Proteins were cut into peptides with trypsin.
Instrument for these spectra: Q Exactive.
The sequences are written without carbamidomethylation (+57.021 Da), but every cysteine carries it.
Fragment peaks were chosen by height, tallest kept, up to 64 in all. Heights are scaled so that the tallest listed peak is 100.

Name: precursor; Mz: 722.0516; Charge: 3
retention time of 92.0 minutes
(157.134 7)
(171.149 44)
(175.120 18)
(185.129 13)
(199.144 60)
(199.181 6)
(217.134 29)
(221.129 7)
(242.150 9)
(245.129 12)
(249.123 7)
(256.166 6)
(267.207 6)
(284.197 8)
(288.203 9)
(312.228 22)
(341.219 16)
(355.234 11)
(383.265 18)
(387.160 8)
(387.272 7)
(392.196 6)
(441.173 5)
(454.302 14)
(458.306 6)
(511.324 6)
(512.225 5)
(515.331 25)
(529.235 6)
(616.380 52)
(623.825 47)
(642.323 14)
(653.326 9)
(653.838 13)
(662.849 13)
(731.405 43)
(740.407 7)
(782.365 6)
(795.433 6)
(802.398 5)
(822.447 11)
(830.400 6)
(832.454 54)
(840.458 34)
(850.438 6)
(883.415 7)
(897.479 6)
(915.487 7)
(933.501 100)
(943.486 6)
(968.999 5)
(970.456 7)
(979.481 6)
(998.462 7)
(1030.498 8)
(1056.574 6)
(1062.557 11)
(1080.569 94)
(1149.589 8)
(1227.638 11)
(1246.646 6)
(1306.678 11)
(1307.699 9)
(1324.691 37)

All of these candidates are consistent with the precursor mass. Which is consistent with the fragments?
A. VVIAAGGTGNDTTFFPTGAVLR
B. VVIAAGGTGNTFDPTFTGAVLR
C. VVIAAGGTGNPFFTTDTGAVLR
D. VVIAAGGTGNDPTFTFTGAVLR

Choice C, VVIAAGGTGNPFFTTDTGAVLR.

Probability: 99%
Annotation:
- 157.134: internal IA-CO
- 171.149: a2+
- 175.120: y1+
- 185.129: internal IA
- 199.144: b2+
- 217.134: internal PF-CO
- 221.129: internal FT-CO
- 245.129: internal PF
- 249.123: internal FT
- 256.166: internal IAA
- 284.197: internal VIA
- 288.203: y2+
- 312.228: b3+
- 341.219: internal GAVL
- 355.234: internal VIAA
- 383.265: b4+
- 387.272: y3+
- 392.196: internal PFF
- 454.302: b5+
- 458.306: y4+
- 511.324: b6+
- 515.331: y5+
- 616.380: y6+
- 653.838: y12-H2O++
- 662.849: y12++
- 731.405: y7+
- 822.447: b10-H2O+
- 832.454: y8+
- 840.458: b10+
- 915.487: y9-H2O+
- 933.501: y9+
- 1062.557: y10-H2O+
- 1080.569: y10+
- 1227.638: y11+
- 1306.678: y12-H2O+
- 1324.691: y12+
Probably co-isolated: HIYASDPDVILIDLENPSR (3+), giving y7+ 830.400, y8+ 943.486, b9+ 998.462, y9+ 1056.574